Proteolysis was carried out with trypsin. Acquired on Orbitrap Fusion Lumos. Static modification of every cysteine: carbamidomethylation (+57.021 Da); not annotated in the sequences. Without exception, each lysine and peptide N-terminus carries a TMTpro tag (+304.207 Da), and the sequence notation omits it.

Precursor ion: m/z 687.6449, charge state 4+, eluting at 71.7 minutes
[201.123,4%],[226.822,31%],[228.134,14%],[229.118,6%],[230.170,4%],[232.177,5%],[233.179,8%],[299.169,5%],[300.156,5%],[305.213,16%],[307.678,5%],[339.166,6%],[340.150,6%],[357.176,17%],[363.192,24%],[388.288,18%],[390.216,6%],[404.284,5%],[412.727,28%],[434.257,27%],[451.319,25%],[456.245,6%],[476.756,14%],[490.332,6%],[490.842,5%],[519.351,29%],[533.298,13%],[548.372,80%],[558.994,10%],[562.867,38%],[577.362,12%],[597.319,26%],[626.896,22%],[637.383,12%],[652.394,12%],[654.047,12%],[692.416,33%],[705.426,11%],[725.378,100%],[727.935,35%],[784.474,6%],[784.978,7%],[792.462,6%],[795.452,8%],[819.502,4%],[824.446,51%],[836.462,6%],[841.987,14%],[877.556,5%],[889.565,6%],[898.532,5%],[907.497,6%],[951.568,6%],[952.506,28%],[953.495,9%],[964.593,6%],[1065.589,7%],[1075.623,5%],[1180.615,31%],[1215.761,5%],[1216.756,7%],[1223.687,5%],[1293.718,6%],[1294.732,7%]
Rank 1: EYQVQLDIAMQSGKPK (confident, 99%)
Modifications: only the fixed ones; Molecular formula: C104[13C]21H206N24[15N]6O35S; Precursor mass error: -0.2 ppm; Bonds covered: 15 of 15; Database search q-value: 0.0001; Observed mass: 2746.550 Da
Fragment matches:
[201.123,4%] [internal LD-28],[226.822,31%] [?],[228.134,14%] [internal QV],[229.118,6%] [internal LD],[230.170,4%] [?],[232.177,5%] [?],[233.179,8%] [?],[299.169,5%] [?],[300.156,5%] [internal DIA],[305.213,16%] [whole tag],[307.678,5%] [?],[339.166,6%] [?],[340.150,6%] [?],[357.176,17%] [internal QLD],[363.192,24%] [?],[388.288,18%] [?],[390.216,6%] [?],[404.284,5%] [?],[412.727,28%] [?],[434.257,27%] [b1],[451.319,25%] [y1],[456.245,6%] [internal VQLD],[476.756,14%] [?],[490.332,6%] [internal GK],[490.842,5%] [y3^2],[519.351,29%] [y4^2],[533.298,13%] [?],[548.372,80%] [y2],[558.994,10%] [?],[562.867,38%] [y5^2],[577.362,12%] [internal SGK],[597.319,26%] [b2],[626.896,22%] [y6^2],[637.383,12%] [?],[652.394,12%] [?],[654.047,12%] [?],[692.416,33%] [y7^2],[705.426,11%] [?],[725.378,100%] [b3],[727.935,35%] [y8^2],[784.474,6%] [y9^2],[784.978,7%] [y9^2 iso1],[792.462,6%] [?],[795.452,8%] [?],[819.502,4%] [?],[824.446,51%] [b4],[836.462,6%] [?],[841.987,14%] [y10^2],[877.556,5%] [?],[889.565,6%] [?],[898.532,5%] [y11^2],[907.497,6%] [?],[951.568,6%] [?],[952.506,28%] [b5],[953.495,9%] [?],[964.593,6%] [?],[1065.589,7%] [b6],[1075.623,5%] [?],[1180.615,31%] [b7],[1215.761,5%] [?],[1216.756,7%] [?],[1223.687,5%] [?],[1293.718,6%] [?],[1294.732,7%] [?]